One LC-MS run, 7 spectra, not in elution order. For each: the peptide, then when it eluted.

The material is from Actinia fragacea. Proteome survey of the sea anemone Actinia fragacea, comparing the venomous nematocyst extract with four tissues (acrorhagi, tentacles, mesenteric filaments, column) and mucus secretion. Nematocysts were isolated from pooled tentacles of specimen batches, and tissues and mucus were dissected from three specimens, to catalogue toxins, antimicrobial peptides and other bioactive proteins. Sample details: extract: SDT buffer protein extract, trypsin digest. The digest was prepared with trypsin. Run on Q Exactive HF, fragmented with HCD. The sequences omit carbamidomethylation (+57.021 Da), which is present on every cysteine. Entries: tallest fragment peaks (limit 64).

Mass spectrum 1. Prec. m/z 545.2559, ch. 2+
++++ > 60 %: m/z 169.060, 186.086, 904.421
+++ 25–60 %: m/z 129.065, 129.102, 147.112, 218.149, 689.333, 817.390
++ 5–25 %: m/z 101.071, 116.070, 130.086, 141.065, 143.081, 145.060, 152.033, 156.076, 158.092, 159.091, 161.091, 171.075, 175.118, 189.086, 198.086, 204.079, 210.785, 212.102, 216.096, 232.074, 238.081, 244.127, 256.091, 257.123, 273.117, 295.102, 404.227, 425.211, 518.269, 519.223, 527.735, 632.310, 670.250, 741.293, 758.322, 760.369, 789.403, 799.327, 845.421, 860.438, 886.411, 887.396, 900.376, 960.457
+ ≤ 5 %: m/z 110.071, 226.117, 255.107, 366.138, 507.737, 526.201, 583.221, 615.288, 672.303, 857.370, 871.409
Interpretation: GQSGAGNNWAK
How sure: 99%
Lower-ranked matches: none in contention
Interpreted peaks: 147.112 [y(1)], 218.149 [y(2)], 404.227 [y(3)], 518.269 [y(4)], 632.310 [y(5)], 689.333 [y(6)], 760.369 [y(7)], 817.390 [y(8)], 904.421 [y(9)], 186.086 [b(2)], 273.117 [b(3)], 129.102 [y(1)-H2O], 130.086 [y(1)-NH3], 615.288 [y(5)-NH3], 672.303 [y(6)-NH3], 886.411 [y(9)-H2O], 887.396 [y(9)-NH3], 507.737 [y(10)-H2O^2], 169.060 [b(2)-NH3], 255.107 [b(3)-H2O], 256.091 [b(3)-NH3], 158.092 [a(2)], 129.065 [GA internal], 145.060 [SG internal], 198.086 [QS-H2O internal], 216.096 [QS internal], 101.071 [immonium Q], 159.091 [immonium W]
tR = 10.4 min

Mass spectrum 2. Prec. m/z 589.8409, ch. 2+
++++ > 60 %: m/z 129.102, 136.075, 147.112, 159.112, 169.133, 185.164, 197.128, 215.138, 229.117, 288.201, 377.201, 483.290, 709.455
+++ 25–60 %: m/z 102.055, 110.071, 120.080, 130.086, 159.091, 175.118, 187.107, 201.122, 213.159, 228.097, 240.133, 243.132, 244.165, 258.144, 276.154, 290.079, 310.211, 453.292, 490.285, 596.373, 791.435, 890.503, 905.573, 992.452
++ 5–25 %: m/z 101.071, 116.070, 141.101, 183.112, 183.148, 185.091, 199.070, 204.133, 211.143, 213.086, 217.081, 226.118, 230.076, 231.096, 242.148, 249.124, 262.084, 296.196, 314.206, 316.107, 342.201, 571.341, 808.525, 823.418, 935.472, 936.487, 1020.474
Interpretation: DGTPVIIPAAPK
How sure: 95%
Lower-ranked matches: none in contention
Interpreted peaks: 147.112 [y(1)], 244.165 [y(2)], 483.290 [y(5)], 596.373 [y(6)], 709.455 [y(7)], 808.525 [y(8)], 905.573 [y(9)], 453.292 [y(9)^2], 129.102 [y(1)-H2O], 130.086 [y(1)-NH3]
tR = 44.6 min

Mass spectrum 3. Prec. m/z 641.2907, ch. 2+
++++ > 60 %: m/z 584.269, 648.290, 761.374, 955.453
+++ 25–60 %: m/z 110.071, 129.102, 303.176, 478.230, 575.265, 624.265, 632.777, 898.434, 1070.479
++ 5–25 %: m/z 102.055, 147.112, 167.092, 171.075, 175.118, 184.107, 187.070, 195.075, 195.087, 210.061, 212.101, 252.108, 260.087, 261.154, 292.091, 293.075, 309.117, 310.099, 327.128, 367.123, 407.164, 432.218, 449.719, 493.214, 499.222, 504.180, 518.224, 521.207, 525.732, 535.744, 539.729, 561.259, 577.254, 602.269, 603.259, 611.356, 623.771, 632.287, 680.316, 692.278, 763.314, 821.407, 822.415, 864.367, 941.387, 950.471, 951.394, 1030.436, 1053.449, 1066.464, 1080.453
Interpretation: NPDGHLSEEQR
How sure: 99%
Lower-ranked matches: none in contention
Interpreted peaks: 175.118 [y(1)], 303.176 [y(2)], 432.218 [y(3)], 561.259 [y(4)], 648.290 [y(5)], 761.374 [y(6)], 898.434 [y(7)], 449.719 [y(7)^2], 955.453 [y(8)], 478.230 [y(8)^2], 1070.479 [y(9)], 535.744 [y(9)^2], 584.269 [y(10)^2], 212.101 [b(2)], 327.128 [b(3)], 521.207 [b(5)], 1053.449 [y(9)-NH3], 575.265 [y(10)-H2O^2], 195.075 [b(2)-NH3], 309.117 [b(3)-H2O], 310.099 [b(3)-NH3], 367.123 [b(4)-NH3], 504.180 [b(5)-NH3], 184.107 [a(2)], 493.214 [a(5)], 632.287 [parent-H2O^2], 632.777 [parent-NH3^2], 167.092 [GH-CO internal], 195.087 [GH internal], 407.164 [PDGH internal], 102.055 [immonium E], 110.071 [immonium H]
tR = 8.8 min

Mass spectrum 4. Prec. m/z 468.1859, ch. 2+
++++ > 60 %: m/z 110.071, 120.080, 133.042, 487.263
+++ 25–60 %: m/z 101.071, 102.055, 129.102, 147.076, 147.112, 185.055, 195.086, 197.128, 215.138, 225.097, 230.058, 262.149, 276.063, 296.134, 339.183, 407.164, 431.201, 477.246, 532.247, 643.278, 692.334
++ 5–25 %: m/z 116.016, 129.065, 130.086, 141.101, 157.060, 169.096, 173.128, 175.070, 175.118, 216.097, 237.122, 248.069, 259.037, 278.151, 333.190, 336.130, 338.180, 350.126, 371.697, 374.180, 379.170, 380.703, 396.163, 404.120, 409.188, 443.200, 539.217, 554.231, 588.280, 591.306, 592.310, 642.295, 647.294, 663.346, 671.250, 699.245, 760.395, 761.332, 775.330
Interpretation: CNETGHFA
How sure: 95%
Lower-ranked matches: none in contention
Interpreted peaks: 237.122 [y(2)], 374.180 [y(3)], 431.201 [y(4)], 532.247 [y(5)], 775.330 [y(7)], 404.120 [b(3)], 699.245 [b(6)], 350.126 [b(6)^2], 643.278 [y(6)-H2O], 133.042 [a(1)], 671.250 [a(6)], 296.134 [TGH internal], 443.200 [TGHF internal], 102.055 [immonium E], 110.071 [immonium H], 120.080 [immonium F]
tR = 12.8 min

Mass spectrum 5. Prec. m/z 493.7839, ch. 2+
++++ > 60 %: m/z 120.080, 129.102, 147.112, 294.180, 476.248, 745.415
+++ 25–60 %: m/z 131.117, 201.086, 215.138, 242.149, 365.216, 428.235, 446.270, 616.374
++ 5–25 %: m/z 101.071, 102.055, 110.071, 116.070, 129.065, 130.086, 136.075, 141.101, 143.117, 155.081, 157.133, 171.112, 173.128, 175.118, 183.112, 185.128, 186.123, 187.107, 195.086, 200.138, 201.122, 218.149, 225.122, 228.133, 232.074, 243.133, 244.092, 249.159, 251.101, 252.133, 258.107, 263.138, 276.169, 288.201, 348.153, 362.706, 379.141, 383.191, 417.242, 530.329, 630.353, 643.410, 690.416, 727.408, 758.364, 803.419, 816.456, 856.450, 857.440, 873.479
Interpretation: IQEGISALR
How sure: 99%
Lower-ranked matches: none in contention
Interpreted peaks: 175.118 [y(1)], 288.201 [y(2)], 446.270 [y(4)], 616.374 [y(6)], 745.415 [y(7)], 873.479 [y(8)], 242.149 [b(2)], 727.408 [y(7)-H2O], 856.450 [y(8)-NH3], 428.235 [y(8)-H2O^2], 225.122 [b(2)-NH3], 101.071 [immonium Q], 102.055 [immonium E]
tR = 28.7 min

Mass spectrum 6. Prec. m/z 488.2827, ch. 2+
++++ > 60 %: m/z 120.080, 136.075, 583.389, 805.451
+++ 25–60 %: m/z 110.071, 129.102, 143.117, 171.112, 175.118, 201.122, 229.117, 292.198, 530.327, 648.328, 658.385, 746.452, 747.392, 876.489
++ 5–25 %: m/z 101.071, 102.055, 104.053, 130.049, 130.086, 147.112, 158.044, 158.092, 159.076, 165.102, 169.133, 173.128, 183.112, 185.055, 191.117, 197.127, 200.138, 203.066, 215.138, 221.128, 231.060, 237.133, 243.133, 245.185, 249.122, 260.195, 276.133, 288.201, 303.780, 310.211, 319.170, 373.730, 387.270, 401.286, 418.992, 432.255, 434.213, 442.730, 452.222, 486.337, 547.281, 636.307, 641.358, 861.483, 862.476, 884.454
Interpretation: VAFQELIR
How sure: 99%
Lower-ranked matches: none in contention
Interpreted peaks: 175.118 [y(1)], 288.201 [y(2)], 401.286 [y(3)], 530.327 [y(4)], 658.385 [y(5)], 805.451 [y(6)], 876.489 [y(7)], 171.112 [b(2)], 158.092 [y(1)-NH3], 641.358 [y(5)-NH3], 143.117 [a(2)], 101.071 [immonium Q], 102.055 [immonium E], 120.080 [immonium F]
tR = 46.3 min

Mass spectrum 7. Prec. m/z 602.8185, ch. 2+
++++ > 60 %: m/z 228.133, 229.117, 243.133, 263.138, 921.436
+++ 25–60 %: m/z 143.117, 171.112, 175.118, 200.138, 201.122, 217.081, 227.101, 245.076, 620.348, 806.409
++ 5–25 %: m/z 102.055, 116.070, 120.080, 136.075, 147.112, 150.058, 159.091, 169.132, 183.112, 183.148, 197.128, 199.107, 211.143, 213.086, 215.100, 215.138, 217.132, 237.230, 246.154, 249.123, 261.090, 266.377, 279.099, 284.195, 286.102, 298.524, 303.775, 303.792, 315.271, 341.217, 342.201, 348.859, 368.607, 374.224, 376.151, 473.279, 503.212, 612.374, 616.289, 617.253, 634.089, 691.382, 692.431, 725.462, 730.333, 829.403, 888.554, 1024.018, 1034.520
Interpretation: GLIDDAFNLAR
How sure: 99%
Lower-ranked matches: none in contention
Interpreted peaks: 175.118 [y(1)], 246.154 [y(2)], 473.279 [y(4)], 620.348 [y(5)], 691.382 [y(6)], 806.409 [y(7)], 921.436 [y(8)], 1034.520 [y(9)], 171.112 [b(2)], 284.195 [b(3)], 143.117 [a(2)], 342.201 [LID internal], 120.080 [immonium F]
tR = 67.1 min